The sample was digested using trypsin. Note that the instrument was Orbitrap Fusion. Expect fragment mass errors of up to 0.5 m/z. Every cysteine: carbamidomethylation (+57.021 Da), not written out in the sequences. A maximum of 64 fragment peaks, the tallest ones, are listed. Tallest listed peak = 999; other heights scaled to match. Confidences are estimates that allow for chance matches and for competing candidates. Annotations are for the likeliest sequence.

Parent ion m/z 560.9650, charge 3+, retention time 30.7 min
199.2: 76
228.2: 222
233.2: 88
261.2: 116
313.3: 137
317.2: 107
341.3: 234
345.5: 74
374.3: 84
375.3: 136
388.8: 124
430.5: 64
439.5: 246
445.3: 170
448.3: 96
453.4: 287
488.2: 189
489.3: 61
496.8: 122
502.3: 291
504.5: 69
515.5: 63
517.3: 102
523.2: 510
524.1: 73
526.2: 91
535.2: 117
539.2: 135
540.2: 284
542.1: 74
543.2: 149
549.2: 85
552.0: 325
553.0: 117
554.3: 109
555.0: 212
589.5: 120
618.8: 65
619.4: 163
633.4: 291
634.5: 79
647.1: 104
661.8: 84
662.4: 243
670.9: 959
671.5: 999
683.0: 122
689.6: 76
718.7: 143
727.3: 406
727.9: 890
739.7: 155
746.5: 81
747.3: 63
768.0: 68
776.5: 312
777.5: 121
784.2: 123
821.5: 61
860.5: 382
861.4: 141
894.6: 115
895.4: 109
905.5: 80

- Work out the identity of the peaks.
  670.9 is y11^2 | 523.2 is y13^3 | 727.3 is y12^2 | 776.5 is y7 | 453.4 is b8^2 | 341.3 is b4 | 228.2 is b3 | 555.0 is p-H2O^3 | 445.3 is y4 | 739.7 is b13^2 | 388.8 is y7^2 | 784.2 is y13^2 | 683.0 is b12^2 | 496.8 is b9^2 | 777.5 is y7 isotope | 589.5 is y10^2 | 317.2 is y3 | 905.5 is b8 | 689.6 is y6 | 345.5 is y6^2 | 542.1 is y14^3 | 504.5 is b5 | 768.0 is b14^2 | 618.8 is b11^2

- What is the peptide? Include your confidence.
  GGLLYHTYSMLQIGK (prob. 99%)

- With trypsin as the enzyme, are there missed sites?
  Count: 0.

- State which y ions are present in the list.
  y3, y4, y6, y7, y10, y11, y12, y13 and y14.

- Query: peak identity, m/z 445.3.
  That's y4 at m/z 445.3, in other words the last 4 residues (QIGK), charge 1+.